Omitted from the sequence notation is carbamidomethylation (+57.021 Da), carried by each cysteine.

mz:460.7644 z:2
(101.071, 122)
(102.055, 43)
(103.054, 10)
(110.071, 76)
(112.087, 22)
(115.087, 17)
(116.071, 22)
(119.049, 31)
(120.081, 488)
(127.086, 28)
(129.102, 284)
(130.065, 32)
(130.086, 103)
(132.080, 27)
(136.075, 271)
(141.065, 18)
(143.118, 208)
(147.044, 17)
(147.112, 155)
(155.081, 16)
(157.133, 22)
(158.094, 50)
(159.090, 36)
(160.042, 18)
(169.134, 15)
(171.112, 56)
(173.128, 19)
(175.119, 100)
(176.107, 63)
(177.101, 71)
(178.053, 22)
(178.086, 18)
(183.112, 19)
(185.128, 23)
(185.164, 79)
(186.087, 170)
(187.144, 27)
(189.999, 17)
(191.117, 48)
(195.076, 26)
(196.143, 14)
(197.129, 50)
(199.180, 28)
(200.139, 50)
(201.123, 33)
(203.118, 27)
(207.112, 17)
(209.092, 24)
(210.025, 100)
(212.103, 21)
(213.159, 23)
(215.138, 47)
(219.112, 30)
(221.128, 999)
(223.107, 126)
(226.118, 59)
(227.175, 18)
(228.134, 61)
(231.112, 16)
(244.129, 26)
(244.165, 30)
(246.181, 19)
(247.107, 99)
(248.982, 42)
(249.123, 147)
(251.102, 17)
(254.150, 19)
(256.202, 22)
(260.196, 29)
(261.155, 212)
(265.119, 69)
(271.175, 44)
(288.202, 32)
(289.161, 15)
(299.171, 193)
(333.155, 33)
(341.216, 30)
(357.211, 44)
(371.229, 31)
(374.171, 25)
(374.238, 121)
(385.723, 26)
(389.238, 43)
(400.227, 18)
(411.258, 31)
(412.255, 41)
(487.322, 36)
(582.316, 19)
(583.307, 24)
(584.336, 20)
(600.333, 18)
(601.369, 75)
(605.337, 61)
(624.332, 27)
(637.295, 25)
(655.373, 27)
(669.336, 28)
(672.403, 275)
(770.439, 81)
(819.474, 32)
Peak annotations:
immonium F 120.081
y(1)-18 129.102
y(1)-17 130.086
y(1) 147.112
internal AN 186.087
internal FA-28 191.117
internal IL-28 199.180
internal NI-28 200.139
internal FA 219.112
a(2) 221.128
internal IL 227.175
internal NI 228.134
b(2)-18 231.112
y(2)-17 244.129
y(4)^2 244.165
b(2) 249.123
y(2) 261.155
internal ANI 299.171
internal FAN 333.155
internal NIL 341.216
y(3)-17 357.211
y(3) 374.238
internal ANIL 412.255
y(4) 487.322
y(5)-17 584.336
y(5) 601.369
y(6)-17 655.373
y(6) 672.403
y(7) 819.474
Interpretation: TFANILNK
Assignment confidence: 99%
Mods: none
Intensity explained: 55%
Backbone bonds with an ion: 7 of 7
Measured neutral mass: 919.514 Da
Stretches of unproven order: none

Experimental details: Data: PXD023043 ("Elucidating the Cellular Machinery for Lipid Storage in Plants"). Sampled organism(s): Nicotiana benthamiana. Sample details: material: leaf GFP affinity capture eluate; extract: GFP-Trap pull-down, in-gel trypsin digest. The protease used was trypsin. MS instrument: Q Exactive.